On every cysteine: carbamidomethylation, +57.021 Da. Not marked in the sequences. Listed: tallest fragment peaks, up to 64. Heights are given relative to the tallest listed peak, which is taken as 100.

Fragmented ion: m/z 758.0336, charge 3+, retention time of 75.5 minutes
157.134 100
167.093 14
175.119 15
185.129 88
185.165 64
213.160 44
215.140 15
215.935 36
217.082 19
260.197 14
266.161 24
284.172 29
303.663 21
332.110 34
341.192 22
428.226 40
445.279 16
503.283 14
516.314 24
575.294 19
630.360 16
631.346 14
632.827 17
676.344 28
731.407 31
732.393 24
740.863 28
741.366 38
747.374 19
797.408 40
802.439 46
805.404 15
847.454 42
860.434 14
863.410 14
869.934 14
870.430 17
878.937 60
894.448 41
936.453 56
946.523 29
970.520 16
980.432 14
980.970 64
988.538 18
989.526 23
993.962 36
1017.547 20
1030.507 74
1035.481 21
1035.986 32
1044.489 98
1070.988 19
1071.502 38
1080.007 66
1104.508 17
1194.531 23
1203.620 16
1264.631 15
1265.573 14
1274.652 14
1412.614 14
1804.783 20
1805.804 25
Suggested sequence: IATDDYLTDRVDFATFSGHK - almost certain
Mods: none | Elemental formula: C101H150N26O34 | Precursor mass error: -0.8 ppm | Species: Streptococcus mutans | Measured neutral mass: 2271.079 Da | Residues whose order the peaks leave open: T8-D9, R10-D12, H19-K20
Labelled peaks:
a2 157.134
y18++ 1044.489
b2 185.129
y19++ 1080.007
y15++ 878.937
y16++ 936.453
y8 894.448
y4 428.226
y14++ 797.408
y19-NH3++ 1071.502
y13++ isotope 741.366
y17++ 993.962
int(TDD) 332.110
y18-H2O++ isotope 1035.986
y2 284.172
y6 676.344
y13++ 740.863
y2-H2O 266.161
y3 341.192
y18-H2O++ 1035.481
y5 575.294
int(TD) 217.082
y7 747.374
y15-NH3++ 870.430
y11++ 632.827
int(LT) 215.140
y15-H2O++ 869.934

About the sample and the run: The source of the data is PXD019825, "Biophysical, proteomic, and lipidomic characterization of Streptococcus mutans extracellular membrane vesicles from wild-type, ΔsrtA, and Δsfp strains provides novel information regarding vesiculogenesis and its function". The sample derives from Streptococcus mutans serotype C. Conditions of this sample: material: cytoplasmic membrane; medium: Terleckyj defined medium; genotype: wild type. Proteolytic enzyme: trypsin. The mass spectrometer used for acquisition was Q Exactive HF.